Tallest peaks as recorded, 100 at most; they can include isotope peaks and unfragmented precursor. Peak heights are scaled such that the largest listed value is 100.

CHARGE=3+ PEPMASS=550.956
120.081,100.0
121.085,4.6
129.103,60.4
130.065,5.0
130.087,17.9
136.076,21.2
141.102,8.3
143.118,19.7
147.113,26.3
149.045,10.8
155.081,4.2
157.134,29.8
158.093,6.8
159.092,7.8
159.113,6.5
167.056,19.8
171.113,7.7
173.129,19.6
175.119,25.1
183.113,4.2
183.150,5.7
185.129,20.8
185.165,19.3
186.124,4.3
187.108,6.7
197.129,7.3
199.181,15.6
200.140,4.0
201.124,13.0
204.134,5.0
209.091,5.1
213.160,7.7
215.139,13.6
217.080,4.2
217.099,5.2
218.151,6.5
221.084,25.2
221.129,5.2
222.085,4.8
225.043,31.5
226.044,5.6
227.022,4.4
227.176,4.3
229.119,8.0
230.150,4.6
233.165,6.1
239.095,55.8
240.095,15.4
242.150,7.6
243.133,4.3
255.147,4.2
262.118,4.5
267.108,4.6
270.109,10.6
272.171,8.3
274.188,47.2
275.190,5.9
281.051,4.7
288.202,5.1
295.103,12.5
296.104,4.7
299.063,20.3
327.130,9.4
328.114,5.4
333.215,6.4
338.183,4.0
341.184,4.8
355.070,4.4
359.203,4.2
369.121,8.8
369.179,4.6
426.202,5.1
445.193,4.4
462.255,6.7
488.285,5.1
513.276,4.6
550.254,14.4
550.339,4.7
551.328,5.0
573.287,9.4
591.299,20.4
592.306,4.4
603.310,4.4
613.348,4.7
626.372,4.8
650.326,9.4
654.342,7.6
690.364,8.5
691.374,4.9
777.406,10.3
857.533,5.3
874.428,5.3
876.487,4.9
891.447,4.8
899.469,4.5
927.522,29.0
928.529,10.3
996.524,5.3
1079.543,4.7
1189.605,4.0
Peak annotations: y1 +K at 147.11, y3 +SV at 333.22, y4 +E at 462.26, y5 +E at 591.30, y6 +V at 690.36, y7 +S at 777.41, y8 +N at 891.45, b2++ +KW at 158.09, b5 +LQG at 613.35, b10 at 1189.61, y1-H2O at 129.10, y1-NH3 at 130.09, y5-H2O at 573.29, y8-NH3 at 874.43, int(SVEE) at 445.19, F immonium at 120.08, W immonium at 159.09, F immonium M+1 at 121.09, y5 M+1 at 592.31, y6 M+1 at 691.37
Candidate: KWLQGFNSVEESVK
Probability correct: 0.99
Other contenders: -
Modified residues: none | Theoretical neutral mass: 1649.8413 Da | Explained intensity: 28% | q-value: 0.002 | Measured neutral mass: 1649.846 Da | Stretches of unproven order: K1-W2, L3-G5, S12-V13

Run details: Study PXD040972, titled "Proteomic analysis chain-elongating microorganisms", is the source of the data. A chain-elongating enrichment culture dominated by Clostridium kluyveri was grown in batch bioreactors with ethanol as the only substrate (or with added acetate or butyrate) to test whether the catabolic stoichiometry shifts, for example to direct ethanol-to-hexanoate conversion. Whole-cell shotgun proteomics compared biomass from the inoculum with samples taken at the start of later metabolic phases of the ethanol-only batch, each injected in technical replicate. Conditions of this sample: organism: Clostridium kluyveri-dominated enrichment culture; material: cell pellet; medium: mineral medium. Digested with trypsin. The mass spectrometer used was Q Exactive, with HCD as the fragmentation method.